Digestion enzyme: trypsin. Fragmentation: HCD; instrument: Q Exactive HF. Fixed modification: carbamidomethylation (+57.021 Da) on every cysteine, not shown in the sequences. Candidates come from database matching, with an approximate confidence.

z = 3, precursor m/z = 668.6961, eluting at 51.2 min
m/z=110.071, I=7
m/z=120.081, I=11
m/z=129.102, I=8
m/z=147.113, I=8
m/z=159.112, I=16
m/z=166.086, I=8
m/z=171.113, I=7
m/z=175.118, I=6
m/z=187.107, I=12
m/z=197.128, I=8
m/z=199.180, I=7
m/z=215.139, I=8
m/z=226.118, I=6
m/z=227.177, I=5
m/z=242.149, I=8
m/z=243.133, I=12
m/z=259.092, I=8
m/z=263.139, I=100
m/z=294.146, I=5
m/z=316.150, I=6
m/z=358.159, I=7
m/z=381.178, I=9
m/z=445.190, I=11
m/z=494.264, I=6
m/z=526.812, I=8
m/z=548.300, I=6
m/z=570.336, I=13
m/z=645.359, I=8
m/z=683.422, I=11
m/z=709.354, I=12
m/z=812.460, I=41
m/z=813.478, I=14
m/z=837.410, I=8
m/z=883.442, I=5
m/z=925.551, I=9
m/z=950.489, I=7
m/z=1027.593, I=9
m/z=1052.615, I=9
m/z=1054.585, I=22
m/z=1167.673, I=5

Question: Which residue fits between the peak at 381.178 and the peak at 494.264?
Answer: Peak-to-peak difference 113.086; matches leucine or isoleucine (L/I), residue mass 113.084.

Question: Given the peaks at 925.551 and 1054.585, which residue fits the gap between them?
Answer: Observed difference: 129.034. Matching residue: glutamate (E). Residue mass: 129.043.

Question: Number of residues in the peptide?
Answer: Peptide length = 17 residues.

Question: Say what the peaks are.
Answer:
* 129.102 = y1-H2O
* 147.113 = y1
* 294.146 = y2
* 381.178 = y3
* 494.264 = y4
* 570.336 = b5
* 645.359 = y6-CH4SO
* 683.422 = b6
* 709.354 = y6
* 812.460 = b7
* 837.410 = y7
* 925.551 = b8
* 950.489 = y8
* 1054.585 = b9
* 1167.673 = b10

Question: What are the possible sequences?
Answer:
  RTLQALEIELQSQLSM[+15.9949]K: 99%

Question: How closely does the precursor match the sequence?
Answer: The m/z should be 668.6980 in theory, so the error is -2.8 ppm.

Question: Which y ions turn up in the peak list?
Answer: y1, y2, y3, y4, y6, y7 and y8.

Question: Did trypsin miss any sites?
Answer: 1 skipped, after R1.

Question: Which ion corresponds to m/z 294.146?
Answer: The peak at m/z 294.146 is y2: the last 2 residues (MK), charge 1+.